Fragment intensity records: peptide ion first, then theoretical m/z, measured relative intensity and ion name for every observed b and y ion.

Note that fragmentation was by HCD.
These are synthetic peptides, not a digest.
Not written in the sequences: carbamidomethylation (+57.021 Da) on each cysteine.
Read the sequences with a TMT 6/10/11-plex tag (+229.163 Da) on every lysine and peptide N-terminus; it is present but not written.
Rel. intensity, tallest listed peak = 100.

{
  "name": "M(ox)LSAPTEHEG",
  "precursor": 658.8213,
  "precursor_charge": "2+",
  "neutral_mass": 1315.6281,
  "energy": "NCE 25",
  "mz": [342.1408,377.2056,471.1834,490.2897,556.7840,572.2311,577.3217,621.3053,648.3588,669.2839,740.3210,827.3530,846.4592,940.4371,975.5018],
  "h": [30,3,4,2,63,1,3,100,17,11,2,1,4,1,25],
  "assignment": ["y(3)","b(1)","y(4)","b(2)","b(8)^2","y(5)","b(3)","b(9)^2","b(4)","y(6)","y(7)","y(8)","b(6)","y(9)","b(7)"]
}

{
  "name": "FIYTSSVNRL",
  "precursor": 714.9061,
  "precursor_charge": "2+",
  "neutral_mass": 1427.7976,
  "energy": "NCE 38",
  "mz": [288.2030,377.2386,402.2459,490.3227,501.3144,588.3464,649.3588,653.3860,675.3784,754.4337,776.4261,841.4657,928.4977,939.4894,1027.5662,1052.5735,1141.6091],
  "h": [7,100,7,46,4,4,17,26,11,13,13,11,17,35,4,22,7],
  "assignment": ["y(2)","b(1)","y(3)","b(2)","y(4)","y(5)","b(9)^2","b(3)","y(6)","b(4)","y(7)","b(5)","b(6)","y(8)","b(7)","y(9)","b(8)"]
}

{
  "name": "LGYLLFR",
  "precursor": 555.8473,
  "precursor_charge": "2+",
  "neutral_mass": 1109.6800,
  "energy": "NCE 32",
  "mz": [175.1190,322.1874,343.2543,400.2757,435.2714,548.3555,563.3391,676.4232,711.4188,768.4403,789.5072,936.5756],
  "h": [100,7,53,8,5,7,34,78,4,44,88,28],
  "assignment": ["y(1)","y(2)","b(1)","b(2)","y(3)","y(4)","b(3)","b(4)","y(5)","y(6)","b(5)","b(6)"]
}

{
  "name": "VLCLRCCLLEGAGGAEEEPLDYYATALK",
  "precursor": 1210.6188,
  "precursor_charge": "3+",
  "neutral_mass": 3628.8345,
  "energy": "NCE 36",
  "mz": [329.2386,376.2757,442.3227,489.3598,560.3969,652.8456,661.4446,709.3876,732.4817,773.9089,802.4196,837.9382,866.4489,894.9597,895.5450,930.4782,994.9995,1058.6084,1059.5208,1124.0421,1172.5685,1173.6353,1229.1105,1286.6240,1304.6838,1383.7721,1417.7679,1546.8105],
  "h": [32,100,11,53,43,13,60,17,75,35,23,13,12,37,47,37,42,68,51,85,11,33,11,54,10,66,15,13],
  "assignment": ["b(1)","y(1)","b(2)","y(2)","y(3)","b(8)^2","y(4)","b(9)^2","y(5)","b(10)^2","b(11)^2","b(12)^2","b(13)^2","b(14)^2","y(6)","b(15)^2","b(16)^2","y(7)","b(17)^2","b(18)^2","b(19)^2","y(8)","b(20)^2","b(21)^2","b(8)","y(10)","b(9)","b(10)"]
}

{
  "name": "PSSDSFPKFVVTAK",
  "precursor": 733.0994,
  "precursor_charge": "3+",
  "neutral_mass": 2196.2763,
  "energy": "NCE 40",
  "mz": [376.2757,414.2550,447.3128,501.2870,548.3605,616.3140,625.9155,647.4290,652.8661,674.4418,703.3460,726.4004,746.4974,747.9761,775.9346,791.4921,825.4688,850.4144,875.9926,892.5215,893.5658,911.5112,936.0376,1250.8236,1304.7251,1347.8765],
  "h": [100,12,36,6,58,80,4,51,41,62,40,39,27,7,33,24,17,46,7,7,28,3,3,4,3,15],
  "assignment": ["y(1)","b(2)","y(2)","b(3)","y(3)","b(4)","y(7)^2","y(4)","b(8)^2","y(8)^2","b(5)","b(9)^2","y(5)","y(9)^2","b(10)^2","y(10)^2","b(11)^2","b(6)","b(12)^2","y(12)^2","y(6)","b(13)^2","y(13)^2","y(7)","b(8)","y(8)"]
}

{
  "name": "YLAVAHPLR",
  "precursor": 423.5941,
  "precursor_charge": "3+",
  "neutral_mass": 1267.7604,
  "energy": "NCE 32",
  "mz": [175.1190,193.1315,261.6610,288.2030,297.1795,346.7137,385.2558,393.2336,442.7632,506.3176,522.3147,577.3547,593.3518,676.4232,692.4202,747.4603,763.4573,876.5414],
  "h": [25,4,15,5,4,1,100,15,3,29,24,72,26,50,6,47,3,2],
  "assignment": ["y(1)","y(3)^2","y(4)^2","y(2)","y(5)^2","y(6)^2","y(3)","b(1)","b(6)^2","b(2)","y(4)","b(3)","y(5)","b(4)","y(6)","b(5)","y(7)","y(8)"]
}

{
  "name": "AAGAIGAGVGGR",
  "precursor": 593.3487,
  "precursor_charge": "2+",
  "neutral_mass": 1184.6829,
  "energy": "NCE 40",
  "mz": [175.1190,232.1404,289.1619,301.2073,372.2444,388.2303,429.2659,445.2518,500.3030,516.2889,573.3104,613.3871,670.4086,686.3944,741.4457,757.4315,798.4671,814.4530,885.4901,897.5355,954.5570],
  "h": [53,5,16,82,41,8,36,15,100,10,40,51,64,23,31,11,99,47,70,17,9],
  "assignment": ["y(1)","y(2)","y(3)","b(1)","b(2)","y(4)","b(3)","y(5)","b(4)","y(6)","y(7)","b(5)","b(6)","y(8)","b(7)","y(9)","b(8)","y(10)","y(11)","b(9)","b(10)"]
}

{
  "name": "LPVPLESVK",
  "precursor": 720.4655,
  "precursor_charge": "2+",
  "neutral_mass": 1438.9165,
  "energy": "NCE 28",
  "mz": [343.2543,376.2757,440.3070,451.2814,475.3441,539.3754,549.3420,562.3762,691.4188,749.5123,804.5028,878.5549,901.5556,965.5869,1000.6240,1064.6553,1097.6768],
  "h": [100,11,2,13,3,24,8,9,4,2,1,3,24,1,1,2,53],
  "assignment": ["b(1)","y(1)","b(2)","y(6)^2","y(2)","b(3)","y(8)^2","y(3)","y(4)","b(5)","y(5)","b(6)","y(6)","b(7)","y(7)","b(8)","y(8)"]
}

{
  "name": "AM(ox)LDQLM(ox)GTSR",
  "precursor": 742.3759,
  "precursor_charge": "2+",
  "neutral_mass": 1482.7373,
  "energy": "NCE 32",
  "mz": [175.1190,262.1510,301.2073,363.1987,420.2201,448.2427,561.3268,567.2555,676.3537,680.3396,804.4123,808.3982,917.4964,923.4251,1036.5092,1064.5317,1121.5532,1183.5446,1222.6010,1309.6329],
  "h": [54,19,73,7,30,22,12,6,100,12,37,88,34,15,15,10,4,10,3,6],
  "assignment": ["y(1)","y(2)","b(1)","y(3)","y(4)","b(2)","b(3)","y(5)","b(4)","y(6)","b(5)","y(7)","b(6)","y(8)","y(9)","b(7)","b(8)","y(10)","b(9)","b(10)"]
}

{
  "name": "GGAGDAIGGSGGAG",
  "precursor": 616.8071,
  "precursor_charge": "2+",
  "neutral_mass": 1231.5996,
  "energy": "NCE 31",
  "mz": [147.0764,204.0979,261.1194,462.1943,575.2784,587.2986,658.3358,771.4199,828.4413,885.4628,972.4948,1029.5162,1086.5377],
  "h": [12,4,9,9,4,13,100,69,25,19,13,8,7],
  "assignment": ["y(2)","y(3)","y(4)","y(7)","y(8)","b(5)","b(6)","b(7)","b(8)","b(9)","b(10)","b(11)","b(12)"]
}